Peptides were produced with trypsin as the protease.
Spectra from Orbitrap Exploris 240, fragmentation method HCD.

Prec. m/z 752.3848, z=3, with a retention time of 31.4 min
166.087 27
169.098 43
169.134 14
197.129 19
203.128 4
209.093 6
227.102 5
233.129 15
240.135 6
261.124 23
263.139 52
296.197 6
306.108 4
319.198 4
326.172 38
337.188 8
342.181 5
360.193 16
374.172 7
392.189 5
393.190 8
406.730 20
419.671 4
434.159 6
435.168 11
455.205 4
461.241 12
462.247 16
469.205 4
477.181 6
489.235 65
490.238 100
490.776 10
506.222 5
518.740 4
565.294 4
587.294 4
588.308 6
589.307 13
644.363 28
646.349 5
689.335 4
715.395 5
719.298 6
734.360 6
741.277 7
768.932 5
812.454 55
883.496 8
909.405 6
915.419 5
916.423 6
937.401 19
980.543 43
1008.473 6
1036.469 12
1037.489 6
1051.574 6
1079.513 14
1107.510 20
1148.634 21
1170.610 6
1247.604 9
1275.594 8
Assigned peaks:
y3 319.198
y6 644.363
y7 715.395
y8 812.454
y8^2 406.730
y9 883.496
y10 980.543
y10^2 490.776
y11 1051.574
y12 1148.634
b7 741.277
b9 937.401
b10 1036.469
b11 1107.510
b13 1275.594
a9 909.405
a10 1008.473
a11 1079.513
a13 1247.604
internal AAP 240.135
internal PVV 296.197
internal PEV 326.172
internal APAP 337.188
Plausible peptides:
1. FGQEDAAPVVAPAPAPAPEVATK and a sodium ion in place of a proton (+21.982 Da), position not fixed by the fragments (90%)
Precursor neutral mass: 2254.133 Da